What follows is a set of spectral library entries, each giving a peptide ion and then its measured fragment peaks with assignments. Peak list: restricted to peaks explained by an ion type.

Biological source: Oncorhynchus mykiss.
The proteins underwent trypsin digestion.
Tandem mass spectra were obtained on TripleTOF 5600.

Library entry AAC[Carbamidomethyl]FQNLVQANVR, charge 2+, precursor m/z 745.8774
1041.559;199(y9+) 913.536;602(y8+) 805.364;199(b7+) 799.469;502(y7+) 686.399;706(y6+) 587.320;999(y5+) 303.110;403(b3+)
Confidence in the match: very strong, 99%

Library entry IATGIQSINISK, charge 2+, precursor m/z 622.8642
1244.716;84(p+) 1131.644;204(y11+) 1113.633;89(y11-H2O+) 1060.596;639(y10+) 959.553;542(y9+) 942.535;51(y9-NH3+) 902.526;174(y8+) 789.441;999(y7+) 772.419;189(y7-NH3+) 771.430;101(y7-H2O+)
661.390;502(y6+) 643.374;57(y6-H2O+) 574.355;146(y5+) 530.804;127(y10++) 522.296;89(y10-NH3++) 461.272;214(y4+) 438.265;51(b5-H2O+) 347.231;76(y3+) 343.199;134(b4+) 325.186;121(b4-H2O+)
286.176;83(b3+) 234.145;228(y2+)
Confidence in the match: very strong, 99%

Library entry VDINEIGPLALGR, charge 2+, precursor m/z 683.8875
1267.689;103(y12+) 1152.665;85(y11+) 1039.591;687(y10+) 1022.553;93(b10+) 925.544;430(y9+) 907.531;68(y9-H2O+) 796.505;999(y8+) 666.386;82(y7-NH3+) 626.398;507(y6+) 571.272;229(b5+)
554.242;76(b5-NH3+) 543.277;45(a5+) 472.201;128(int DINE) 452.287;46(int PLALG) 442.224;85(b4+) 425.197;38(b4-NH3+) 416.261;95(y4+) 357.176;170(int INE) 345.223;106(y3+) 343.159;103(int DIN)
339.203;48(int GPLA) 328.190;91(b3+) 282.181;51(int PLA) 244.093;170(int NE) 232.141;92(y2+) 228.135;91(int IN) 226.083;49(int NE-H2O) 216.099;38(int NE-CO) 215.105;107(b2+)
Confidence in the match: very strong, 99%